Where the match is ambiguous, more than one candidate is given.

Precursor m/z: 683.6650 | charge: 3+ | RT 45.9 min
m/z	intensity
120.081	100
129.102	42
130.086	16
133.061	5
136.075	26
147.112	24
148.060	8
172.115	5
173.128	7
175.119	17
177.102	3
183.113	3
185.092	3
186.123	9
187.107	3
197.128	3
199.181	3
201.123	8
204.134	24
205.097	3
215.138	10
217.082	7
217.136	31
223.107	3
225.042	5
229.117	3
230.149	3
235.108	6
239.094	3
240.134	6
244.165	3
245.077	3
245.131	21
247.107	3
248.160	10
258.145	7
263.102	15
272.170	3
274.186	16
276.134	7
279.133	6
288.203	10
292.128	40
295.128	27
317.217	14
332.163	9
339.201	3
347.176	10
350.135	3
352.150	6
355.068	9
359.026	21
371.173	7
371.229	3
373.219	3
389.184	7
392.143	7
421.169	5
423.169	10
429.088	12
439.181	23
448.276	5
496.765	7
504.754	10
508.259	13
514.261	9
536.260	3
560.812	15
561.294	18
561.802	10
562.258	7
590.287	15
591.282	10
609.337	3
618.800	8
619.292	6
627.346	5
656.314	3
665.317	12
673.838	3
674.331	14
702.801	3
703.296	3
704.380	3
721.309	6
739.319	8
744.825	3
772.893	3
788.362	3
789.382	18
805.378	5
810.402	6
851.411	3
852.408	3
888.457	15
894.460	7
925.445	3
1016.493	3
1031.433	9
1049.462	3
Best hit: FDELKEQHQSMDISLTK [very high]
PTMs: none
Elemental formula: C88H141N23O31S
Error: -7.5 ppm
Neutral mass: 2047.973 Da
Fragment ions: F immonium 120.081, y1-H2O 129.102, y1-NH3 130.086, y1 147.112, y2-H2O 230.149, a2 235.108, y2 248.160, b2 263.102, b3 392.143, y4 448.276, b12(2+) 744.825, y13(2+) 772.893, y8 894.460

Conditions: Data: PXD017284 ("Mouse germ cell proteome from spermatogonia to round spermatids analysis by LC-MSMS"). The sample was obtained from Mus musculus. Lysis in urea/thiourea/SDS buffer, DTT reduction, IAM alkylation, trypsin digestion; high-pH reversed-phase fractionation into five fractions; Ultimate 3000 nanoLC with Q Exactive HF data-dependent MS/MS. The sample: material: male germ cells; time: round spermatids; fraction: fraction 1. The enzyme used for digestion was trypsin. Instrument: Q Exactive HF; fragmentation: HCD.